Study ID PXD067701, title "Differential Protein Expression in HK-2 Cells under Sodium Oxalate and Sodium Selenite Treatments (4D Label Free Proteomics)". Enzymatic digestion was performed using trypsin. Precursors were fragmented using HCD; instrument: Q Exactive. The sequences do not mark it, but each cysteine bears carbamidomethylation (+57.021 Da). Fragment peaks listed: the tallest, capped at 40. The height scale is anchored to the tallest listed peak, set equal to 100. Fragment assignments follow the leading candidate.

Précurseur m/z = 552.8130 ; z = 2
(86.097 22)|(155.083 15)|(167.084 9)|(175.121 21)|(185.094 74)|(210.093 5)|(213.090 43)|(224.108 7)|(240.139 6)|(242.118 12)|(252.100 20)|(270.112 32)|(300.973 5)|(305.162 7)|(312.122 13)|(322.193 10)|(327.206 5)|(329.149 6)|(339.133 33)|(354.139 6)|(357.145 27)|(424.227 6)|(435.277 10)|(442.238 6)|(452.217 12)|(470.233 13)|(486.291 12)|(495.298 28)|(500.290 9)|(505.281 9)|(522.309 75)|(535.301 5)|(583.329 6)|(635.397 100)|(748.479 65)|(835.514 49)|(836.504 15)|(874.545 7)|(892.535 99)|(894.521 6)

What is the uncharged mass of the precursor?
M = (m/z − 1.00728) × 2 = 1103.611 Da.

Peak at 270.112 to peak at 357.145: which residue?
Peak-to-peak difference 87.033; matches serine (S), residue mass 87.032.

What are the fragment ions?
175.121 y1 | 322.193 y2 | 435.277 y3 | 522.309 y4 | 635.397 y5 | 748.479 y6 | 835.514 y7 | 892.535 y8 | 495.298 y9^2 | 213.090 b2 | 270.112 b3 | 357.145 b4 | 470.233 b5 | 305.162 y2-NH3 | 505.281 y4-NH3 | 486.291 y9-H2O^2 | 252.100 b3-H2O | 339.133 b4-H2O | 452.217 b5-H2O | 185.094 a2 | 242.118 a3 | 329.149 a4 | 442.238 a5 | 155.083 internal-PG | 86.097 immonium L/I

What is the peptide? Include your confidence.
DPGSLLSLFR (high)